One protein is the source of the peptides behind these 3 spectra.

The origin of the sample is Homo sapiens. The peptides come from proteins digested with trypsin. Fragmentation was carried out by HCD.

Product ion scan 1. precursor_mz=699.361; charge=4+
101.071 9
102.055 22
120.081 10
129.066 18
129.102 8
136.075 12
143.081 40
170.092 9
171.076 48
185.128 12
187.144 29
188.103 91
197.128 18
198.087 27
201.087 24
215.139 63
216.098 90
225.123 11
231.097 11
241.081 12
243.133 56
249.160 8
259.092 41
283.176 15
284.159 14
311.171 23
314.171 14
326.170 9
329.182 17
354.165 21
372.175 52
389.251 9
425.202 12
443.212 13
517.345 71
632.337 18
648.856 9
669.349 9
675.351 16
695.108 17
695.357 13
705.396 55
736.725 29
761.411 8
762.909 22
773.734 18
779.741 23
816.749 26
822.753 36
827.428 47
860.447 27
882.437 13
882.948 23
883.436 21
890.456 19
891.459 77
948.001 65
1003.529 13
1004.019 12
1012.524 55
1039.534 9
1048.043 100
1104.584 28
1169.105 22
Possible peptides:
* NTLEEIAELQEDIRHLEEDLRTK	0.99
Peak assignments:
101.071 9 imm Q
102.055 22 imm E
120.081 10 ?
129.066 18 ?
129.102 8 y1-H2O
136.075 12 ?
143.081 40 ?
170.092 9 ?
171.076 48 ?
185.128 12 IA internal
187.144 29 TL-CO internal
188.103 91 a2
197.128 18 TL-H2O internal
198.087 27 b2-H2O
201.087 24 AE internal
215.139 63 TL internal
216.098 90 b2
225.123 11 LE-H2O internal
231.097 11 EE-CO internal
241.081 12 EE-H2O internal
243.133 56 LE internal
249.160 8 ?
259.092 41 EE internal
283.176 15 ?
284.159 14 ?
311.171 23 b3-H2O
314.171 14 EIA internal
326.170 9 ?
329.182 17 b3
354.165 21 LEE-H2O internal
372.175 52 LEE internal
389.251 9 ?
425.202 12 ?
443.212 13 EEIA internal
517.345 71 y4
632.337 18 y15+++
648.856 9 y10++
669.349 9 ?
675.351 16 y16+++
695.108 17 prec-NH3++++
695.357 13 prec-NH3++++ M+1
705.396 55 y11++
736.725 29 y18+++
761.411 8 y6
762.909 22 y12++
773.734 18 ?
779.741 23 y19+++
816.749 26 ?
822.753 36 y20+++
827.428 47 y13++
860.447 27 y21+++
882.437 13 ?
882.948 23 y14-NH3++
883.436 21 b22+++
890.456 19 y7
891.459 77 y14++
948.001 65 y15++
1003.529 13 ?
1004.019 12 y16-NH3++
1012.524 55 y16++
1039.534 9 y17-NH3++
1048.043 100 y17++
1104.584 28 y18++
1169.105 22 y19++

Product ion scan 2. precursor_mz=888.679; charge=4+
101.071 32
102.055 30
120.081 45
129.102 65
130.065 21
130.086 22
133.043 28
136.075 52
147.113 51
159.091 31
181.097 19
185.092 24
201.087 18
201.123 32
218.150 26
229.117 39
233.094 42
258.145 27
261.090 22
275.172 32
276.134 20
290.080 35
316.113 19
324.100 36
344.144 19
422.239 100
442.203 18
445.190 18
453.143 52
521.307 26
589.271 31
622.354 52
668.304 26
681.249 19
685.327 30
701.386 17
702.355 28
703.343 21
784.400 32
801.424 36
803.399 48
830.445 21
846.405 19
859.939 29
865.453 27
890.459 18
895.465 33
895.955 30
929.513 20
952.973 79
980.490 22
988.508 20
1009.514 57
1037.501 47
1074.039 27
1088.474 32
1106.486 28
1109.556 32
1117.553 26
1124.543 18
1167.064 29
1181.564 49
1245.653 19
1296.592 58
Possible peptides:
* EMLDKC(+57.02)LTDLDAEIDALTQMKESAEQNLQAK	0.99
Peak assignments:
101.071 32 imm Q
102.055 30 a1
120.081 45 ?
129.102 65 y1-H2O
130.065 21 ?
130.086 22 y1-NH3
133.043 28 imm C(cam)
136.075 52 ?
147.113 51 y1
159.091 31 ?
181.097 19 ?
185.092 24 ?
201.087 18 ?
201.123 32 y2-NH3
218.150 26 y2
229.117 39 ?
233.094 42 a2
258.145 27 ?
261.090 22 b2
275.172 32 ?
276.134 20 ?
290.080 35 ?
316.113 19 DAE internal
324.100 36 ?
344.144 19 DLD internal
422.239 100 ?
442.203 18 ?
445.190 18 ?
453.143 52 ?
521.307 26 ?
589.271 31 ?
622.354 52 ?
668.304 26 ?
681.249 19 ?
685.327 30 ?
701.386 17 y6
702.355 28 ?
703.343 21 ?
784.400 32 ?
801.424 36 ?
803.399 48 y14++
830.445 21 y7
846.405 19 ?
859.939 29 y15++
865.453 27 ?
890.459 18 ?
895.465 33 y16++
895.955 30 ?
929.513 20 ?
952.973 79 y17++
980.490 22 ?
988.508 20 y9
1009.514 57 y18++
1037.501 47 ?
1074.039 27 y19++
1088.474 32 b9-H2O
1106.486 28 b9
1109.556 32 y20++
1117.553 26 y10
1124.543 18 ?
1167.064 29 y21++
1181.564 49 ?
1245.653 19 y11
1296.592 58 ?

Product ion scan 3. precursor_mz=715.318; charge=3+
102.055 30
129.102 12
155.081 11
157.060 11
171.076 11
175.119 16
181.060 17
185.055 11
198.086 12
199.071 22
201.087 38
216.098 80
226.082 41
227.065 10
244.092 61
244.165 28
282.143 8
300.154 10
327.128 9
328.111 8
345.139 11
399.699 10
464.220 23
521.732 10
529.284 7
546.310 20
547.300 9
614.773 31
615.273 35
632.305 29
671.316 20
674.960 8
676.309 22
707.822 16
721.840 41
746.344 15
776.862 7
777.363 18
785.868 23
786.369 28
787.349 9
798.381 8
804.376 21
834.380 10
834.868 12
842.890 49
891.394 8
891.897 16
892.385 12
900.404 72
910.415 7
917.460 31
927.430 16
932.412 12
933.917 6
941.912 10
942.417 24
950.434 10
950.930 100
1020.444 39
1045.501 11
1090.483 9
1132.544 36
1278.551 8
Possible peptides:
* NETN(+0.98)NQTIWDEHDNRTR	0.98
Peak assignments:
102.055 30 imm E
129.102 12 ?
155.081 11 ?
157.060 11 ?
171.076 11 ?
175.119 16 y1
181.060 17 ?
185.055 11 ?
198.086 12 ?
199.071 22 ?
201.087 38 ?
216.098 80 a2
226.082 41 b2-H2O
227.065 10 b2-NH3
244.092 61 b2
244.165 28 ?
282.143 8 ?
300.154 10 ?
327.128 9 b3-H2O
328.111 8 b3-NH3
345.139 11 b3
399.699 10 y6++
464.220 23 y7++
521.732 10 y8++
529.284 7 y4-NH3
546.310 20 y4
547.300 9 ?
614.773 31 y9++
615.273 35 y9++ M+1
632.305 29 ?
671.316 20 y10++
674.960 8 ?
676.309 22 ?
707.822 16 ?
721.840 41 y11++
746.344 15 ?
776.862 7 y12-H2O++
777.363 18 y12-NH3++
785.868 23 y12++
786.369 28 y12++ M+1
787.349 9 ?
798.381 8 ?
804.376 21 ?
834.380 10 y13-NH3++
834.868 12 ?
842.890 49 y13++
891.394 8 y14-H2O++
891.897 16 y14-NH3++
892.385 12 ?
900.404 72 y14++
910.415 7 y7-NH3
917.460 31 ?
927.430 16 y7
932.412 12 ?
933.917 6 ?
941.912 10 ?
942.417 24 y15-NH3++
950.434 10 ?
950.930 100 y15++
1020.444 39 ?
1045.501 11 ?
1090.483 9 ?
1132.544 36 ?
1278.551 8 ?

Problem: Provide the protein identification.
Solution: Tektin-2 (TEKT2, Q9UIF3).

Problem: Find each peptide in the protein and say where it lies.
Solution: NETNNQTIWDEHDNRTR (47-63), EMLDKCLTDLDAEIDALTQMKESAEQNLQAK (76-106), NTLEEIAELQEDIRHLEEDLRTK (285-307).

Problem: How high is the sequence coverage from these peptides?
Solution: Of the 430 residues in the protein, the peptides cover 71, or 17%.